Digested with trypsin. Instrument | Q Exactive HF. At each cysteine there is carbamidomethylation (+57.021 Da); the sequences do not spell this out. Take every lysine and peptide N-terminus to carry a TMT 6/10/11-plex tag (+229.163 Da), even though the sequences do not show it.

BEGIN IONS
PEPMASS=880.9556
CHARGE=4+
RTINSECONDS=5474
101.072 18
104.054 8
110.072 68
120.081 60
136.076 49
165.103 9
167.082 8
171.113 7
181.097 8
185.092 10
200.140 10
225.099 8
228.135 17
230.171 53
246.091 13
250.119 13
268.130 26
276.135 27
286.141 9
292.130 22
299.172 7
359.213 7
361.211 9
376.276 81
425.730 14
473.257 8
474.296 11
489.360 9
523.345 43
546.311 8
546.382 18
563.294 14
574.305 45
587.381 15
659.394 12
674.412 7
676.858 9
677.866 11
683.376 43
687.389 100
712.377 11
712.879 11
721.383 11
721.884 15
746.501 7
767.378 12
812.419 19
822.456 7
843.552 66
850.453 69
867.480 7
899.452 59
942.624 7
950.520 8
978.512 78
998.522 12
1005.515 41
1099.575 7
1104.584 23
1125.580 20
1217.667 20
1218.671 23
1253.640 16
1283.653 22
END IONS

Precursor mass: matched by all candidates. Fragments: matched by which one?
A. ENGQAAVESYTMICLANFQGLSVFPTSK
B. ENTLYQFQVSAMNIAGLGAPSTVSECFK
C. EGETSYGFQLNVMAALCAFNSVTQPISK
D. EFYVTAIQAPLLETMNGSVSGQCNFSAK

B

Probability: 99%
Identified fragments:
m/z 687.39: b4+
m/z 376.28: y1+
m/z 978.51: b6+
m/z 850.45: b5+
m/z 120.08: imm F
m/z 899.45: y5+
m/z 230.17: tag ion
m/z 136.08: imm Y
m/z 574.31: b3+
m/z 683.38: y3+
m/z 523.35: y2+
m/z 276.14: int QF
m/z 268.13: int PST-H2O
m/z 1283.65: y9+
m/z 292.13: int YQ
m/z 1125.58: b7+
m/z 812.42: y4+
m/z 101.07: imm Q
m/z 228.14: int QV
m/z 1253.64: b8+
m/z 246.09: int MN
m/z 998.52: y6+
m/z 659.39: a4+
m/z 200.14: int QV-CO
m/z 185.09: int PS
m/z 286.14: int PST
m/z 473.26: b2+
m/z 167.08: int PS-H2O
m/z 104.05: imm M
m/z 950.52: a6+
m/z 546.31: a3+
m/z 822.46: a5+
m/z 171.11: int GL
m/z 359.21: b1+
m/z 299.17: int NIA
m/z 1099.58: y7+
Probably mixed in: MLISSEDVLHSWAVPSLGLK/3 at m/z 880.84, with b2+ 474.30, y2+ 489.36, y3+ 546.38, b3+ 587.38, b4+ 674.41, y5+ 746.50, y6+ 843.55, y7+ 942.62, b7+ 1005.52, b8+ 1104.58, b9+ 1217.67